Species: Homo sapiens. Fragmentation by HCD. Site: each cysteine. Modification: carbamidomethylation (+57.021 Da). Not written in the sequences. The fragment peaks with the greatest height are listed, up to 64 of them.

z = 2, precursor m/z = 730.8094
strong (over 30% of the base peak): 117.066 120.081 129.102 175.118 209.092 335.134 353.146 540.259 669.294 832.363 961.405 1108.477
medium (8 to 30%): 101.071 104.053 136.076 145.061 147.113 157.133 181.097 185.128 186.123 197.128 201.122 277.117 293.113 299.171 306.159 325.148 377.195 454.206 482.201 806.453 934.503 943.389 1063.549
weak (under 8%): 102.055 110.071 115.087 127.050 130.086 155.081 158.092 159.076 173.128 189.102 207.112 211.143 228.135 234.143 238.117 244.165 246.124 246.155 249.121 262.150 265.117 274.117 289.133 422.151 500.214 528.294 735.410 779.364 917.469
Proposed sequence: [Gln->pyro-Glu]-QPGSFEYEYAMR
Posterior probability: 0.99
Mods: cyclisation to pyroglutamate on the N-terminus
Theoretical neutral mass: 1459.6078 Da
Mass error: -2.4 ppm
Intensity explained: 70%
Backbone bonds with an ion: 8 of 11
Organism: Homo sapiens
Observed mass: 1459.604 Da
Order taken from the database: Q1-P2, G3-S4, Y7-E8
Peaks accounted for: 120.08 [F immonium], 335.13 [b4-H2O], 961.41 [y7], 832.36 [y6], 209.09 [b2], 175.12 [y1], 117.07 [GS-CO internal], 540.26 [y4], 353.15 [b4], 1108.48 [y8], 136.08 [Y immonium], 277.12 [FE internal], 482.20 [b5-H2O], 377.20 [y3], 293.11 [EY internal], 325.15 [a4], 306.16 [y2], 943.39 [y7-H2O], 104.05 [M immonium], 181.10 [a2], 101.07 [Q immonium], 145.06 [GS internal], 102.06 [E immonium], 155.08 [PG internal], 265.12 [EY-CO internal], 127.05 [GS-H2O internal], 158.09 [y1-NH3], 249.12 [FE-CO internal], 238.12 [a3], 289.13 [y2-NH3], 500.21 [b5]
Further peaks fit a co-eluting peptide: AINVEQAFQTIAR/2 at m/z 730.90, with 185.13 [b2], 246.16 [y2], 299.17 [b3], 735.41 [y6], 806.45 [y7], 934.50 [y8], 1063.55 [y9]